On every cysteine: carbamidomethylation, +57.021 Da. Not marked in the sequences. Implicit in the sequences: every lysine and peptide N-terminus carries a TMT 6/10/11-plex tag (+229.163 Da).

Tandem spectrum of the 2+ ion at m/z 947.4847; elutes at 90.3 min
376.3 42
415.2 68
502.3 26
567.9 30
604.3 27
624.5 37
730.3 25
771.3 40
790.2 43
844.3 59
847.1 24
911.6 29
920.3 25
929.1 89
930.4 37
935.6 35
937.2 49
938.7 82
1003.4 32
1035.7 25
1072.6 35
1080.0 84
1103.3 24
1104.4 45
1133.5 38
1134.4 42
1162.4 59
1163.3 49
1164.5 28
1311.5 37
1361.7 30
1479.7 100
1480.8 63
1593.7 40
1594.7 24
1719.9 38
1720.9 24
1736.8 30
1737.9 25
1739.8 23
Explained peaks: y5 at 604.3, y6 +W at 790.2, y7 +F at 937.2, y10 +FNL at 1311.5, y12 +PA at 1479.7, y13 +N at 1593.7, b2 +AN at 415.2, b5 +PAF at 730.3, b6 +N at 844.3, b8 +LF at 1104.4, b10 +WA at 1361.7, b13 +GWD at 1719.9, y7-NH3 at 920.3, parent-H2O 2+ at 938.7, y12 13C at 1480.8, y13 13C at 1594.7, b13 13C at 1720.9
Putative peptide: ANPAFNLFWAGWDR
ID confidence: firm, 99%
Alternative assignments: none close
Modifications: only the fixed ones; Chemical formula: C88[13C]4H125N22[15N]O21; Theoretical neutral mass: 1892.9525 Da; Error: +1.2 ppm; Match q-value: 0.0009; Protein: Protease 1 (P15636); Organism: Achromobacter lyticus

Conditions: Source species: Homo sapiens. Sample details: material: cells (streptavidin-enriched proximity-labeled proteins); genotype: doxycycline-inducible AT1R-APEX overexpression; extract: biotin-streptavidin enrichment; method: TMT multiplexed labeling, Orbitrap. Proteins were proteolysed with trypsin. Fragmentation = CID. Low-resolution MS/MS; allow 0.5 m/z on fragment masses.